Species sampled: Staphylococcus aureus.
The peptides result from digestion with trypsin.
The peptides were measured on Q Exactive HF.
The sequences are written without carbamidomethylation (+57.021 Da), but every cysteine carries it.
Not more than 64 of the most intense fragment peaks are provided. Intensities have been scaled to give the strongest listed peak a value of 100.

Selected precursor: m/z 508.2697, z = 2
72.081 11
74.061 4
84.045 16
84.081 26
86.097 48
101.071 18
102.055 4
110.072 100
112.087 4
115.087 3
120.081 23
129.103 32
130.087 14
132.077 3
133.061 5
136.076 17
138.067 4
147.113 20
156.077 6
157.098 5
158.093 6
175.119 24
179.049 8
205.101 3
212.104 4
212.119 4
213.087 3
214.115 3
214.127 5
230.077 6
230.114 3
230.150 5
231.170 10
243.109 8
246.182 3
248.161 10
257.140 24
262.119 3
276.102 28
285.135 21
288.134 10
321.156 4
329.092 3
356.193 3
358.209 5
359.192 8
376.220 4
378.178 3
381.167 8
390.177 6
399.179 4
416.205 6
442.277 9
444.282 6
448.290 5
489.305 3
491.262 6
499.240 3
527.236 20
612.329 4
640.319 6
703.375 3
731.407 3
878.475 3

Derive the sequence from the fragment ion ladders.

The precursor is at m/z 508.2697, its charge is 2+, and its neutral mass is 1014.525 Da.

Take water plus a proton (19.018) as the start and read the y series from the C-terminus:
y1 147.113: +128.095 = K
y2 248.161: +101.048 = T
y3 376.220: +128.059 = Q
y4 489.305: +113.085 = L/I
y6 731.407: +242.102 = a gap that may be N + Q (this step gives no order)
y7 878.475: +147.068 = F
MH+ minus the last y ion: 137.06 = H

b series, read from the N-terminus, beginning at a proton (1.007):
b2 285.135: +284.128 = a gap that may be F + H (this step gives no order)
b3 399.179: +114.044 = N
b4 527.236: +128.057 = Q
b5 640.319: +113.083 = L/I
Subtract the last b ion from the whole peptide (MH+, less water): 357.20 = a gap, not read here

HFNQIQTK matches; calculated mass 1014.525 Da. The steps do not tell L from I, so the letters chosen there are not shown by the ladders.

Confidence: very strong, 99%
Annotated peaks: 110.072 immonium H | 86.097 immonium L/I | 129.103 y1-18 | 84.081 immonium K-17 | 257.140 a2 | 120.081 immonium F | 285.135 b2 | 527.236 b4 | 147.113 y1 | 101.071 immonium Q | 84.045 immonium Q-17 | 130.087 y1-17 | 248.161 y2 | 359.192 y3-17 | 381.167 b3-18 | 243.109 NQ internal | 640.319 b5 | 390.177 FNQ internal | 358.209 y3-18 | 230.150 y2-18 | 399.179 b3 | 212.104 QT-18 internal | 612.329 a5 | 74.061 immonium T | 376.220 y3 | 356.193 NQI internal | 262.119 FN internal | 489.305 y4 | 731.407 y6 | 878.475 y7 | 230.114 QT internal | 499.240 a4